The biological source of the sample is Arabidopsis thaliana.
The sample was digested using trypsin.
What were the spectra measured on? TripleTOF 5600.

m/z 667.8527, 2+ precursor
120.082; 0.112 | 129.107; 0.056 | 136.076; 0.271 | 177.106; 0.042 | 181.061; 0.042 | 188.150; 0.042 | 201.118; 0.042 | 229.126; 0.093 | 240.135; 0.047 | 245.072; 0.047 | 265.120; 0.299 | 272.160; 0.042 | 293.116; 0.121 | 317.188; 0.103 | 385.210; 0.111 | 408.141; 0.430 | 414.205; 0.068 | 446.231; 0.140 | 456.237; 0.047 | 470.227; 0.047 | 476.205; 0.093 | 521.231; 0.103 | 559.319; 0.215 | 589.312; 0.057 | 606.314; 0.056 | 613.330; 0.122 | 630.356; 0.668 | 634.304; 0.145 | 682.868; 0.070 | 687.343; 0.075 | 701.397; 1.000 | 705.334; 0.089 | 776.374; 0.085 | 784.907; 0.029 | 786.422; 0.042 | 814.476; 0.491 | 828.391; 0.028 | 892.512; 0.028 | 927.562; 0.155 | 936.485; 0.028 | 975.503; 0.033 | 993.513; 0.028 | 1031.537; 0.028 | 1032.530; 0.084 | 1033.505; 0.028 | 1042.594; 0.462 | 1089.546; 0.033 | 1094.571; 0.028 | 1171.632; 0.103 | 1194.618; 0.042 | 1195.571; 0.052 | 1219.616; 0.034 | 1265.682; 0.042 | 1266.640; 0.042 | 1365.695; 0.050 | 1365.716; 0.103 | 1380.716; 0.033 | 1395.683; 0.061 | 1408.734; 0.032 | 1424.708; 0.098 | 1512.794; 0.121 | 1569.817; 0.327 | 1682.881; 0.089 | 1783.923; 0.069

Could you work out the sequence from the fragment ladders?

The neutral mass calculated from the precursor m/z 667.8527 and charge 2+ is 1333.691 Da.

Reading from the C-terminal end, the y series starts at water plus a proton (19.018):
y? 317.188: +298.170 = residues left unassigned
y? 446.231: +129.043 = E
y? 559.319: +113.088 = L/I
y? 630.356: +71.037 = A
y? 701.397: +71.041 = A
y? 814.476: +113.079 = L/I
y? 927.562: +113.086 = L/I
y? 1042.594: +115.032 = D
y? 1171.632: +129.038 = E
From the final y ion to the whole peptide (MH+): 163.07 = Y

Beginning at a proton (1.007), read the b ions from the N-terminus:
b2 293.116: +292.109 = a mass that would fit E + Y
b3 408.141: +115.025 = D
b4 521.231: +113.090 = L/I
b5 634.304: +113.073 = L/I
b6 705.334: +71.030 = A
b7 776.374: +71.040 = A
b? 1089.546: +313.172 = residues left unassigned
The last b ion falls 227.14 short of MH+ minus water, which corresponds to a mass that would fit A + R, or L/I + N, or Q + V

Given the precursor mass, the b ion at 1089.546 and the y ion at 317.188 break bonds that are 71.03 apart: A

These singly charged ions give only part of the sequence: YEDLLAALEA(227.14 Da). Each L may be isoleucine.

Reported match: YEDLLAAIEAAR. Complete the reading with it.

AR accounts for the 227.14 gap (calc. 227.138).
Whole peptide: calculated 1333.688 Da, measured 1333.691.

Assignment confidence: 99%
Assigned peaks:
* 701.397 = y7
* 630.356 = y6
* 814.476 = y8
* 1042.594 = y10
* 408.141 = b3
* 265.120 = a2
* 136.076 = Y immonium
* 559.319 = y5
* 927.562 = y9
* 634.304 = b5
* 446.231 = y4
* 613.330 = y6-NH3
* 293.116 = b2
* 385.210 = int(AAIE)
* 317.188 = y3
* 521.231 = b4
* 1171.632 = y11
* 229.126 = y2-NH3
* 705.334 = b6
* 776.374 = b7
* 687.343 = b6-H2O
* 606.314 = a5
* 1089.546 = b10